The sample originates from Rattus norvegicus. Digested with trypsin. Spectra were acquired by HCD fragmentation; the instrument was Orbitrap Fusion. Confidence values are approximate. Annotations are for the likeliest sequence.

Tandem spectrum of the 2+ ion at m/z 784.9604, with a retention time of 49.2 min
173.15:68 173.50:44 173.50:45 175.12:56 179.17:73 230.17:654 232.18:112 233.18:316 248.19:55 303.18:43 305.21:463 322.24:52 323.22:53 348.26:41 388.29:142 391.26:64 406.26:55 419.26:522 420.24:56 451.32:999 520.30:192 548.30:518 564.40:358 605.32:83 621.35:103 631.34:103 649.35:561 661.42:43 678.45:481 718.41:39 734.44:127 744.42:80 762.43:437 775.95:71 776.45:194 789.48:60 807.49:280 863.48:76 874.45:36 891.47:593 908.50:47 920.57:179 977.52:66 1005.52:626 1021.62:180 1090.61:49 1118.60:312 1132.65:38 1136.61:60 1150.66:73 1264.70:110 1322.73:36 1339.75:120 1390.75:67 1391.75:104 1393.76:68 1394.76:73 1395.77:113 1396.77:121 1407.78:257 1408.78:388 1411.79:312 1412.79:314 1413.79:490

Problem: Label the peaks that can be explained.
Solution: y1+ at 451.32, b6+ at 1005.52, b5+ at 891.47, b3+ at 649.35, b1+ at 419.26, b2+ at 548.30, y3+ at 678.45, intact tag at 305.21, b4+ at 762.43, y2+ at 564.40, b7+ at 1118.60, y4+ at 807.49, precursor-NH3++ at 776.45, a2+ at 520.30, y6+ at 1021.62, y5+ at 920.57, a4+ at 734.44, b3-H2O+ at 631.34, a3+ at 621.35, b4-H2O+ at 744.42, a5+ at 863.48, y7+ at 1150.66, precursor-H2O++ at 775.95, a6+ at 977.52, a1+ at 391.26, y4-H2O+ at 789.48, a7+ at 1090.61, y3-NH3+ at 661.42, y7-H2O+ at 1132.65, b5-NH3+ at 874.45

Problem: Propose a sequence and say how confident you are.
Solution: [TMTpro]-NETLENLK[TMTpro]
Match confidence: 0.99